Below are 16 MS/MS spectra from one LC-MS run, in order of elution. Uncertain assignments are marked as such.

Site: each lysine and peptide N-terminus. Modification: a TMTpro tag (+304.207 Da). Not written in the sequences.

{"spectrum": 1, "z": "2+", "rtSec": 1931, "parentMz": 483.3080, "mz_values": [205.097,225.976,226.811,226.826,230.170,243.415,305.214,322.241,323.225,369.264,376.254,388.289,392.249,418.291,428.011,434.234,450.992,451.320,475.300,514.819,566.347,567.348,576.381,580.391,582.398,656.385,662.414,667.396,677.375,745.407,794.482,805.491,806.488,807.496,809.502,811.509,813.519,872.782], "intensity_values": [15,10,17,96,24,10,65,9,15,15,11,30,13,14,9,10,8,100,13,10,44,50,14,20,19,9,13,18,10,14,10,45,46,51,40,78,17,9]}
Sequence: no confident match

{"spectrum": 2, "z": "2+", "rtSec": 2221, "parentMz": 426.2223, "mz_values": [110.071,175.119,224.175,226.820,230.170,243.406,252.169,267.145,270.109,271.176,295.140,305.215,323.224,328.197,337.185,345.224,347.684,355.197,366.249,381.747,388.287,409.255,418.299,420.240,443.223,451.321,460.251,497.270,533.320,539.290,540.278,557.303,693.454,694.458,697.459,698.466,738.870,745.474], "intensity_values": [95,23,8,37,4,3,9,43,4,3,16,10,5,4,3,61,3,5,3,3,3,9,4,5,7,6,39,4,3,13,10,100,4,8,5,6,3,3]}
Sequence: unknown

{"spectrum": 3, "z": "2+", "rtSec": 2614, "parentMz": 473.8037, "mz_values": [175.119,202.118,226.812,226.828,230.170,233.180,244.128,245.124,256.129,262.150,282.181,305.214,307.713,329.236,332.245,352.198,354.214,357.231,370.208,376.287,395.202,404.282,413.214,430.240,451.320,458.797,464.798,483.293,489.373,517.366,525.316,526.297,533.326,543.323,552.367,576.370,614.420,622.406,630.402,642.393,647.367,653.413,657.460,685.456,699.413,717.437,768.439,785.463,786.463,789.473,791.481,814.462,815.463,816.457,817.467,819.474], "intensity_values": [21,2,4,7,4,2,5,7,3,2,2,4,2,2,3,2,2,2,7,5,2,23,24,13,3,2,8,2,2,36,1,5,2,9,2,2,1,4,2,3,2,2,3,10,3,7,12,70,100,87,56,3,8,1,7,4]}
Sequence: no peptide assigned

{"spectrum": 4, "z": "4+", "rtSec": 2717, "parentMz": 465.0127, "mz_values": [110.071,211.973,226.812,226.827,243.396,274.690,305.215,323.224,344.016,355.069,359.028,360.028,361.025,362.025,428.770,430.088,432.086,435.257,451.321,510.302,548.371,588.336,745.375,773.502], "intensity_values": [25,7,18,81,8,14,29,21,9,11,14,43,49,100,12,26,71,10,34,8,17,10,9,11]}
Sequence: not identified

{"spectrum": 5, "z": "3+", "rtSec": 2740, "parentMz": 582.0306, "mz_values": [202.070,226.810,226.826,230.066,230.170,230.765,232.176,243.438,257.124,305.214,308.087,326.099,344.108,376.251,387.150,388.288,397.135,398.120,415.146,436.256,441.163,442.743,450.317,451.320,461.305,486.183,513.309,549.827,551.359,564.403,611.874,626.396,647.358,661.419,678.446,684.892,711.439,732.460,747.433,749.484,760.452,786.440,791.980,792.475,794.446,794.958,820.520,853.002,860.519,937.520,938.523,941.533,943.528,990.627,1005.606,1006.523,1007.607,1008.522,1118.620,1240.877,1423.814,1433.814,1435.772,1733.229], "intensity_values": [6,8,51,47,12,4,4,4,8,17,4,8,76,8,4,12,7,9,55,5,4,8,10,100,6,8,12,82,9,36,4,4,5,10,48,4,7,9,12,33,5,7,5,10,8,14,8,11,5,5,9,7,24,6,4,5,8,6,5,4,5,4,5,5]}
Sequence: unassigned

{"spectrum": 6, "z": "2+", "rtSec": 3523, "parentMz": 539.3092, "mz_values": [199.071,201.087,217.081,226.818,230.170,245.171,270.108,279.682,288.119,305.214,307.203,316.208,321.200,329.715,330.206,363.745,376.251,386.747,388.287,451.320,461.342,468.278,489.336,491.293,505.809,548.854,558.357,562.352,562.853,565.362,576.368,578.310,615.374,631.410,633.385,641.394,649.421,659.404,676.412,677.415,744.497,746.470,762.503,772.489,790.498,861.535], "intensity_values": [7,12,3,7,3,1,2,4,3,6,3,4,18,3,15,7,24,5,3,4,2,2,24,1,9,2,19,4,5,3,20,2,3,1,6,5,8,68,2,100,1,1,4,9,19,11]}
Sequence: not identified

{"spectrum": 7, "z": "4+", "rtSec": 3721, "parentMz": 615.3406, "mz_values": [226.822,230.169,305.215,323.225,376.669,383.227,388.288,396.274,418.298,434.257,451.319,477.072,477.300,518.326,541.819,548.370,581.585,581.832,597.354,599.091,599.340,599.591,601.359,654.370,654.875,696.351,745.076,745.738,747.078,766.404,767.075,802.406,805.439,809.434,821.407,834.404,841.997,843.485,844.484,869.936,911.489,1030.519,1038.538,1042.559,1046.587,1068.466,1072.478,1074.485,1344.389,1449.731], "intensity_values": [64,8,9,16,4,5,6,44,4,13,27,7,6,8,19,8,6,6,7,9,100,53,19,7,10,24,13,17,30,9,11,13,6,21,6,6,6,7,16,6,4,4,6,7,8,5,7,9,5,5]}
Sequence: unidentified

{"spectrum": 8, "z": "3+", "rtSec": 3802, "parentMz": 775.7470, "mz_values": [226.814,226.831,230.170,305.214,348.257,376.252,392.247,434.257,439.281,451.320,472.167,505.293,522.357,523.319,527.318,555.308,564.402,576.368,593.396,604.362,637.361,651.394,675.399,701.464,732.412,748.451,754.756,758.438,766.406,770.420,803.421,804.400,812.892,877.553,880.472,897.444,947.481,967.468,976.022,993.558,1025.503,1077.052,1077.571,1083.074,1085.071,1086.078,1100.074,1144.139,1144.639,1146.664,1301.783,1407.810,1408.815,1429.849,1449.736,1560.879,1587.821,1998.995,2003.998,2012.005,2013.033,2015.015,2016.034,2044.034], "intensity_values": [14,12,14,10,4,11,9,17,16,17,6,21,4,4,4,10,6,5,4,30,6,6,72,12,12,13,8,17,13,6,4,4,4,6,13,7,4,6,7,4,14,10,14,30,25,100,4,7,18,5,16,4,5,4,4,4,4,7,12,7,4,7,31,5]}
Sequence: not identified
Some peaks fit a peptide that may have been co-isolated: AFNEMQPIVDRQAAK (3+), giving y1 = 451.320 | y2 = 522.357 | b2 = 523.319 | y3 = 593.396 | b3 = 637.361 | b4 = 766.406 | y5 = 877.553 | b5 = 897.444 | b6 = 1025.503 | y9 = 1301.783 | y10 = 1429.849 | b10 = 1449.736 | y11 = 1560.879

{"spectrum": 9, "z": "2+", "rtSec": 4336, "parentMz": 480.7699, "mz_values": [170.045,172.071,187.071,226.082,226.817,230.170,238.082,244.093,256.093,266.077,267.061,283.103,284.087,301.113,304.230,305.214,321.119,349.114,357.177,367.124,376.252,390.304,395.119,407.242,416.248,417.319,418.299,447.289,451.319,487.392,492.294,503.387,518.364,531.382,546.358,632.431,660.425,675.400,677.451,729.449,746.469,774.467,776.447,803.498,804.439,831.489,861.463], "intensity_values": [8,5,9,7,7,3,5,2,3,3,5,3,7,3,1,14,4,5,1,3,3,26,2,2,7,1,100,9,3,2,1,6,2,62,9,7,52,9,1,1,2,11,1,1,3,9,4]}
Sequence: unknown

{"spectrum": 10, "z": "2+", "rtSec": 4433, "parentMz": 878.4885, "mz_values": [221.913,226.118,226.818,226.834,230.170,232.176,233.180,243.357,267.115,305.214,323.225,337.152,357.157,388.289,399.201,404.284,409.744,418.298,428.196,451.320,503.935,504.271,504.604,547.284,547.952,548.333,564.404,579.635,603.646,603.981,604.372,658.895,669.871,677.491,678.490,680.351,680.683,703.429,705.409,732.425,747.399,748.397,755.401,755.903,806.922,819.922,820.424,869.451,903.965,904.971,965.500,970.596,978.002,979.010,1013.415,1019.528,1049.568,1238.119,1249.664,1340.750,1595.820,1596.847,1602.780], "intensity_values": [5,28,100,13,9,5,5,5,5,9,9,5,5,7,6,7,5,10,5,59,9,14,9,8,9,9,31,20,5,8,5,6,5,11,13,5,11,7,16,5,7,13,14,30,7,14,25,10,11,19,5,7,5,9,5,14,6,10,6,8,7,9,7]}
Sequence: unidentified

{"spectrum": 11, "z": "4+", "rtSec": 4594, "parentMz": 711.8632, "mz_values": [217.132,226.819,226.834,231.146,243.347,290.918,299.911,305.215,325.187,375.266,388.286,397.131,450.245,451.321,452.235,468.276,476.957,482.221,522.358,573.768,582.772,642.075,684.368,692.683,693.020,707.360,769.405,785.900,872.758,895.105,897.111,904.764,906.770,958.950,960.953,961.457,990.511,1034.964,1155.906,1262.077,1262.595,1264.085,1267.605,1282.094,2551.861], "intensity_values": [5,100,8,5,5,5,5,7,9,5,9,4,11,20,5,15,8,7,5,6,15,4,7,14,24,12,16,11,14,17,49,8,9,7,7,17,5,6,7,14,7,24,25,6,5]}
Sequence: not identified

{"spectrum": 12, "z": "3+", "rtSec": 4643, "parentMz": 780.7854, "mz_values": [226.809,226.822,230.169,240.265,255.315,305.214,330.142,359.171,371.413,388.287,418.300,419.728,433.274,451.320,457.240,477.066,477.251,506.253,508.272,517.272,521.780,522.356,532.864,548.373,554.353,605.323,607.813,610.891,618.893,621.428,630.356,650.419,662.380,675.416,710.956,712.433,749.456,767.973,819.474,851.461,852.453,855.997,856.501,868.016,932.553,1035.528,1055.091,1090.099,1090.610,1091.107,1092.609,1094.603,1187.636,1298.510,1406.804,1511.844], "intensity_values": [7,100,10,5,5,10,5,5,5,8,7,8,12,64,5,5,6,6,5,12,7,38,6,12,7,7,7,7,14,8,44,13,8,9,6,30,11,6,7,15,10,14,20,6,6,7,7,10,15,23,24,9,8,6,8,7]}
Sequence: QLEKLEFVDLPASSR (prob. 0.85); another sequence or form (prob. 0.15)
Chemical formula: C93[13C]14H176N22[15N]4O31 | Theoretical neutral mass: 2339.3346 Da | Error: -0.1 ppm | Cleavages seen: 6 of 14 | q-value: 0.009 | Order not shown by the fragments: L2-K4, F7-D9, P11-R15
Peak annotations: intact tag = 305.214 | b1 = 433.274 | y5 = 517.272 | b4^2+ = 554.353 | b5^2+ = 610.891 | y6 = 630.356 | b6^2+ = 675.416 | b9^2+ = 855.997 | b9^2+ isotope = 856.501

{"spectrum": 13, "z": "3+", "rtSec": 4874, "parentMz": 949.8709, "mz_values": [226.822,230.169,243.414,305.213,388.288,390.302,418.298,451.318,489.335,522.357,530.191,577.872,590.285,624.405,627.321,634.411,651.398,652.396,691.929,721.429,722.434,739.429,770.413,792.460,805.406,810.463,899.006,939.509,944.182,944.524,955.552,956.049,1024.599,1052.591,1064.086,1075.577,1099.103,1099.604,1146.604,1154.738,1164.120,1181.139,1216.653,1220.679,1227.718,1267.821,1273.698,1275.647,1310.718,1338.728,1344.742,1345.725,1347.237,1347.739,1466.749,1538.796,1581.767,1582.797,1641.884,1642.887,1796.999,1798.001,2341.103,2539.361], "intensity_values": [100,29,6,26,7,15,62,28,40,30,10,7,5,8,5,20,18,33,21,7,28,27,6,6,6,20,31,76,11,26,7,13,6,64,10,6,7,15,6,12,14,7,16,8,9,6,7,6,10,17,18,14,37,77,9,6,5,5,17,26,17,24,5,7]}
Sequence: no peptide assigned

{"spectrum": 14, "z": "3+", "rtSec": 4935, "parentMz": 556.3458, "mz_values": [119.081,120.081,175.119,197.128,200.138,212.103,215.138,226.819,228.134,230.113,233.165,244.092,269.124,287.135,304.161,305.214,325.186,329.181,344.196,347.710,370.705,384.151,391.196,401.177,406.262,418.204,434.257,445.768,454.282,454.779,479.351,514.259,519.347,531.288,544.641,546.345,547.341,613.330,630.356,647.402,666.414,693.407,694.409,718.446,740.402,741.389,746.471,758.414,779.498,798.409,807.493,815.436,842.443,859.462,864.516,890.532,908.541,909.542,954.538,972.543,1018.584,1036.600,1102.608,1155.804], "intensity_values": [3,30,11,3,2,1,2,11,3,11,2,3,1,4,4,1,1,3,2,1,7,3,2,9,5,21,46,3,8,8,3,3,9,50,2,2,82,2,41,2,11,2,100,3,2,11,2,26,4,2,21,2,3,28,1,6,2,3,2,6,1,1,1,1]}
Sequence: none found
Some peaks fit a peptide that may have been co-isolated: EIFLTQVINER (3+), giving y1 = 175.119 | y2 = 304.161 | y3 = 418.204 | y4 = 531.288 | b2 = 547.341 | y5 = 630.356 | b3 = 694.409 | y6 = 758.414 | b4 = 807.493 | y7 = 859.462 | b5 = 908.541 | y8 = 972.543 | b6 = 1036.600

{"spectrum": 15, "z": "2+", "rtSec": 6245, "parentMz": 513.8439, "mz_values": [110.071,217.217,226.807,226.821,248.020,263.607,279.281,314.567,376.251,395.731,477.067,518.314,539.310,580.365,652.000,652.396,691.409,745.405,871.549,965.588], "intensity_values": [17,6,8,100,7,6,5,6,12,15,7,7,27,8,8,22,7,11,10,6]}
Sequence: unassigned

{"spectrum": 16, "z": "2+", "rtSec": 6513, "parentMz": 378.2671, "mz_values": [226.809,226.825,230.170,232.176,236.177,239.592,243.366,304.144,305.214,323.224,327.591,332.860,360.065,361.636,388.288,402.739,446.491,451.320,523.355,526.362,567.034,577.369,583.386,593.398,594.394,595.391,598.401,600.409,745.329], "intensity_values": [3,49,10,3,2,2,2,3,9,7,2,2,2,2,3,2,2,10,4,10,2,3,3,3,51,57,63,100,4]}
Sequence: no peptide assigned

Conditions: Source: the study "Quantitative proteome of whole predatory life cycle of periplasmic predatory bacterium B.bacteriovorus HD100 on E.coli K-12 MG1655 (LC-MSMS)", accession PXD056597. The sample was obtained from Bdellovibrio bacteriovorus HD100. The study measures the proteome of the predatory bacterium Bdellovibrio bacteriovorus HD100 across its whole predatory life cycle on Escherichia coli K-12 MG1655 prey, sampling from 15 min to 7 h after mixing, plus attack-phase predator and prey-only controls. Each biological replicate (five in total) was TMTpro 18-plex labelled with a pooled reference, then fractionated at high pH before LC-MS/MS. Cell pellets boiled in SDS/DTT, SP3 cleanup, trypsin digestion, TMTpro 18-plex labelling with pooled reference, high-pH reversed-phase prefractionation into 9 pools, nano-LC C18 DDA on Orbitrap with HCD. Sample conditions: strain: HD100 and K-12 MG1655; material: cell pellet; genotype: wild type; medium: Ca/HEPES buffer. Digestion enzyme: trypsin. Data were collected on Orbitrap Fusion Lumos.